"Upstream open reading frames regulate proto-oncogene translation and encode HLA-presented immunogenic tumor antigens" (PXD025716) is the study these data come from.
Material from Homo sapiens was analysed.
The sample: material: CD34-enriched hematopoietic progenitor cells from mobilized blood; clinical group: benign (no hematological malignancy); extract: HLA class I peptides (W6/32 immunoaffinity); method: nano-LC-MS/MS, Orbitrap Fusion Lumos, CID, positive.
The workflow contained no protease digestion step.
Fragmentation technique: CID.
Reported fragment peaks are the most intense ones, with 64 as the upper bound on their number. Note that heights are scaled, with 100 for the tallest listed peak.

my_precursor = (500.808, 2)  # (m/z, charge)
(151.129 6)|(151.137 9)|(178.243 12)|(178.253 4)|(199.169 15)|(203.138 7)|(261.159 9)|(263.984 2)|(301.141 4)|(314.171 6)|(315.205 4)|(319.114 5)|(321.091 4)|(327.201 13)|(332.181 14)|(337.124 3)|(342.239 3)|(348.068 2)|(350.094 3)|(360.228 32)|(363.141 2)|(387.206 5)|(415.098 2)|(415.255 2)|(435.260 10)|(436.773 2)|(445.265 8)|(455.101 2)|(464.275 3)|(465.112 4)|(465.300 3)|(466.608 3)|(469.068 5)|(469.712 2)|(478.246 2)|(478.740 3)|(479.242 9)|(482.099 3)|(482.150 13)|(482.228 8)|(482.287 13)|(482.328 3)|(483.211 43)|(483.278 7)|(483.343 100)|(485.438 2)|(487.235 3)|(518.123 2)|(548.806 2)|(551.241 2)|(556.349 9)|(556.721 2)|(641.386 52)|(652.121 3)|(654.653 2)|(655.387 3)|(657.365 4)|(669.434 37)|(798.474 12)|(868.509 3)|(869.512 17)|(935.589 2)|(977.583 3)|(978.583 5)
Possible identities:
* FLVPVLEAL (99%)
Molecular formula: C50H81N9O12
Calculated mass: 999.6005 Da
Intensity explained: 35%
Observed mass: 999.601 Da
Order taken from the database: F1-L2, P4-V5
Marked peaks: y2 at 203.138 | b2 at 261.159 | y3-H2O at 314.171 | y3 at 332.181 | b3 at 360.228 | y4 at 445.265 | b5 at 556.349 | y6 at 641.386 | b6 at 669.434 | b7 at 798.474 | b8 at 869.512